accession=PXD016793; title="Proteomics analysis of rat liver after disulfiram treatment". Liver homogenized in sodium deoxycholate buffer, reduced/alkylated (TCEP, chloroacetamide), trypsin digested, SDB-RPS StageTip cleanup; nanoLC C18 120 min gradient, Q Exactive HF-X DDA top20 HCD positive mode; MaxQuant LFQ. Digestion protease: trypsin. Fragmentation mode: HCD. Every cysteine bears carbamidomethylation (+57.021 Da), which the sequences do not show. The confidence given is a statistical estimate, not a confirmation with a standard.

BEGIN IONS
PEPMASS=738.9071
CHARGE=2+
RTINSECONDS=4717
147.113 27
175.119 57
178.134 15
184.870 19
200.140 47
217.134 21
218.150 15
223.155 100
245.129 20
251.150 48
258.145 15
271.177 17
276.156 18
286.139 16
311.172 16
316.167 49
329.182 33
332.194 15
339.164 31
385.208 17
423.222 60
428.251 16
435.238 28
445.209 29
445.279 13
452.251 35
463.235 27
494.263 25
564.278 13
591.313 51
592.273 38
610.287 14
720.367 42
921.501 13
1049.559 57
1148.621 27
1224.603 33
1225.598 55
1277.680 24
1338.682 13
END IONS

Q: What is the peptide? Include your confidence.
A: AKEVGADFTIQVAK
P(correct): 0.99

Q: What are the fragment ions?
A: 147.113 is y1 +K, 218.150 is y2 +A, 445.279 is y4 +QV, 921.501 is y8, 1049.559 is y10 +GA, 1148.621 is y11 +V, 1277.680 is y12 +E, 200.140 is b2 +AK, 329.182 is b3 +E, 428.251 is b4 +V, 452.251 is y8-H2O++, 311.172 is b3-H2O, 286.139 is internal-EVG